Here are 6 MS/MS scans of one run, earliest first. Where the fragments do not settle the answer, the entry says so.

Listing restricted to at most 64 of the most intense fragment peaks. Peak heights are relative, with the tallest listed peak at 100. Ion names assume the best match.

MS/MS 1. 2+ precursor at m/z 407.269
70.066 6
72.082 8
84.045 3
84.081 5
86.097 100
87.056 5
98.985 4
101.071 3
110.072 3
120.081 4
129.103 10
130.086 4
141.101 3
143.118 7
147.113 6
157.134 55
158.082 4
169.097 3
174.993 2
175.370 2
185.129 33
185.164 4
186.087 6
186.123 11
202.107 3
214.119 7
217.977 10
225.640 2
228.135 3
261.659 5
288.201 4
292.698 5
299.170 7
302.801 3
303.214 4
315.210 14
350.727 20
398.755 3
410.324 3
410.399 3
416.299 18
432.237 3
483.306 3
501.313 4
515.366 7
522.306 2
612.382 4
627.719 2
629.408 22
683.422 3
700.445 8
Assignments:
- y1, 147.113
- y2, 303.214
- y3, 416.299
- y4, 515.366
- y5, 629.408
- y5++, 315.210
- y6, 700.445
- y6++, 350.727
- b2, 185.129
- b3, 299.170
- y1-H2O, 129.103
- y1-NH3, 130.086
- y5-NH3, 612.382
- y6-NH3, 683.422
- a2, 157.134
- precursor-NH3++, 398.755
- int(AN), 186.087
- int(NV-CO), 186.123
- int(NV), 214.119
- int(NVIR), 483.306
- V immonium, 72.082
- K-NH3 immonium, 84.081
- L/I immonium, 86.097
- N immonium, 87.056
Best hit: LANVIRK
Probability: 99%
Precursor neutral mass: 812.523 Da | Residues whose order the peaks leave open: none

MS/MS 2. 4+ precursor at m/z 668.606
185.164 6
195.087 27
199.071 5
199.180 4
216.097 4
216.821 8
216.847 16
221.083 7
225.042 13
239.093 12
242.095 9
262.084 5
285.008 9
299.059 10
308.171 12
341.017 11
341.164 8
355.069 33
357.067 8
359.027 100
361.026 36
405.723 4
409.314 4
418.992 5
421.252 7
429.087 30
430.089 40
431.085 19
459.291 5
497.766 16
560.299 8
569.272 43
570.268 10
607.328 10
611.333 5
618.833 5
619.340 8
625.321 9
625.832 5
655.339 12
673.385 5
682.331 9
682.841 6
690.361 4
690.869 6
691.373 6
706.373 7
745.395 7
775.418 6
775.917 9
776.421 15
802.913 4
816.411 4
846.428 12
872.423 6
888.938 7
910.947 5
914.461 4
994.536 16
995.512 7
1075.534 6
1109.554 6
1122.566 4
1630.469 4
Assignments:
- y5, 560.299
- y6, 673.385
- y7++, 405.723
- y9, 994.536
- y9++, 497.766
- y10, 1109.554
- y12++, 655.339
- y15++, 775.917
- b2, 195.087
- b3, 308.171
- b4, 421.252
- b13++, 625.321
- y15++ isotope, 776.421
Best hit: GHILKPGTTESGALSLDPSHIGDLQK
Probability: 90%
Precursor neutral mass: 2670.395 Da | Residues whose order the peaks leave open: G1-H2, K5-S11, G12-A13, S15-L16, P18-S19, G22-K26

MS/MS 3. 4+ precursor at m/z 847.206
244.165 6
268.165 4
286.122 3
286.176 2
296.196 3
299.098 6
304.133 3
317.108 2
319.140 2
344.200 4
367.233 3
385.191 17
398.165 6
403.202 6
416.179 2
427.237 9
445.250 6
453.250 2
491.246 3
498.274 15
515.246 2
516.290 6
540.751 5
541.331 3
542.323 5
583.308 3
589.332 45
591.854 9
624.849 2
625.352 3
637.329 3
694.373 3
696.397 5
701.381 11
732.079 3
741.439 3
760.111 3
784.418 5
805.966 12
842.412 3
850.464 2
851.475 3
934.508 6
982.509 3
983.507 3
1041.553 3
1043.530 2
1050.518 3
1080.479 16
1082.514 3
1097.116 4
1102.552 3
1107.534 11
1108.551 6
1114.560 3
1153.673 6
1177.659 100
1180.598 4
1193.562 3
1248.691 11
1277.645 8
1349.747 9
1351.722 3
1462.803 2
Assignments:
- y4, 491.246
- y6, 701.381
- y9, 1080.479
- y9++, 540.751
- y10, 1193.562
- y19++, 1102.552
- b3, 268.165
- b10++, 542.323
- b11++, 591.854
- b14++, 741.439
- b15++, 805.966
- b20++, 1097.116
- b21++, 1153.673
- y7-H3PO4, 784.418
- y9-H3PO4, 982.509
- y18-NH3++, 1050.518
- int(PKDEI), 583.308
- y9-H3PO4 isotope, 983.507
Best hit: IGPKKPLPDHVSIVEPKDEILPTT[Phospho]PISEQK
Probability: 85%
Precursor neutral mass: 3384.795 Da | Residues whose order the peaks leave open: I1-P3, K4-H10, S12-V14, P16-I20, P22-T24, P25-I26, S27-K30

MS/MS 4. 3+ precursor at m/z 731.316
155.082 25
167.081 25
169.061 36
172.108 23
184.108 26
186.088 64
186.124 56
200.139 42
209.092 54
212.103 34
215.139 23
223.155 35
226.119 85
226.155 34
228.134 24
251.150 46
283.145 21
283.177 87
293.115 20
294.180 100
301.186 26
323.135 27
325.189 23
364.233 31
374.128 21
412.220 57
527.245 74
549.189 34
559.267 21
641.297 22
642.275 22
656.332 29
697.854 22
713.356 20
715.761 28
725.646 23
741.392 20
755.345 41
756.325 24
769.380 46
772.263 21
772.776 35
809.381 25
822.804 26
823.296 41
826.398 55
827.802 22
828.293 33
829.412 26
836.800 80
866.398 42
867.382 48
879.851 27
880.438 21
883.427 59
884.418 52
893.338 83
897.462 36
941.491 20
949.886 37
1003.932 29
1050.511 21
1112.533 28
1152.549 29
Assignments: none made
Best hit: unidentified
Precursor neutral mass: 2190.926 Da

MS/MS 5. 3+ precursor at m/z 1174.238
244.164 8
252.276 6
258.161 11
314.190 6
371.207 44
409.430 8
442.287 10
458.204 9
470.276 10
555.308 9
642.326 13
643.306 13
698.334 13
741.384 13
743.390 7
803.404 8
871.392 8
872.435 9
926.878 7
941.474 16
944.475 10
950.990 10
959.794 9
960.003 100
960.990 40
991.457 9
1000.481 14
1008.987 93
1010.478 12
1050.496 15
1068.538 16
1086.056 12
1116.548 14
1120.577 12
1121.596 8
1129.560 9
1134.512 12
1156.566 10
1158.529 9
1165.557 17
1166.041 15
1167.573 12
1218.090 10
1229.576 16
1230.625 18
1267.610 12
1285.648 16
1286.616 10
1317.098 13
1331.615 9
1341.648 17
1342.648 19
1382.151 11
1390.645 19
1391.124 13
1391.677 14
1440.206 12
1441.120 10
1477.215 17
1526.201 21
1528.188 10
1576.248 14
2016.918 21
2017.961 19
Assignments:
- y11, 1285.648
- y17++, 1008.987
- y20++, 1165.557
- y24++, 1390.645
- y25++, 1440.206
- y27++, 1526.201
- b3, 371.207
- b4, 470.276
- b6, 642.326
- b7, 741.384
- y11-H2O, 1267.610
- y17-H3PO4++, 960.003
- y17-NH3++, 1000.481
- y20-H3PO4++, 1116.548
- y20-H2O++, 1156.566
- y24-H3PO4++, 1341.648
- y24-NH3++, 1382.151
- y27-H3PO4++, 1477.215
- b21-NH3++, 1158.529
- int(WVGD), 458.204
Best hit: LAWVGDVFTTTPTDPRPLTS[Phospho]PLRQAADEEEK
Probability: 55%
Precursor neutral mass: 3519.692 Da

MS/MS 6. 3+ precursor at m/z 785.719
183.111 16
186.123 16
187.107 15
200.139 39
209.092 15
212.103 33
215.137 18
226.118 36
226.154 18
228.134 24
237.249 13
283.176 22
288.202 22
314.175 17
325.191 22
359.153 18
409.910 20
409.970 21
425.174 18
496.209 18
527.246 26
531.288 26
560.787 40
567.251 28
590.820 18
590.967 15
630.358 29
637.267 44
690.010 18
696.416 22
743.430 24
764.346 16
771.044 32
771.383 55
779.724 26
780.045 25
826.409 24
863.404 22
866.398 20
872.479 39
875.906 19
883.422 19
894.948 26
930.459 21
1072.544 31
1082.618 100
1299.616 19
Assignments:
- y2, 288.202
- y5, 531.288
- y6, 630.358
- y7, 743.430
- y8, 872.479
- y10, 1082.618
- y16++, 894.948
- y17++, 930.459
- y19+++, 690.010
- b4, 425.174
- b5, 496.209
- b6, 567.251
- b11++, 560.787
- b12++, 637.267
- b16++, 863.404
- precursor-H2O+++, 779.724
- precursor-NH3+++, 780.045
- int(IT), 215.137
Best hit: TADHAAPEITLDPLEIVGGEIR with a calcium ion in place of two protons (+37.947 Da); the site is not settled
Probability: 40%
Precursor neutral mass: 2354.135 Da

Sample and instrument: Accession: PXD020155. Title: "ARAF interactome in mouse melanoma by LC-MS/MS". Species of origin: Mus musculus. The sample: strain: NRAS-mutated mouse melanoma cells; material: cultured melanoma cells; medium: HAM F-12 with 10% fetal bovine serum; extract: anti-ARAF immunoprecipitation, on-bead tryptic digest. The peptides result from digestion with trypsin. Tandem mass spectra were obtained on Q Exactive HF-X by means of HCD fragmentation.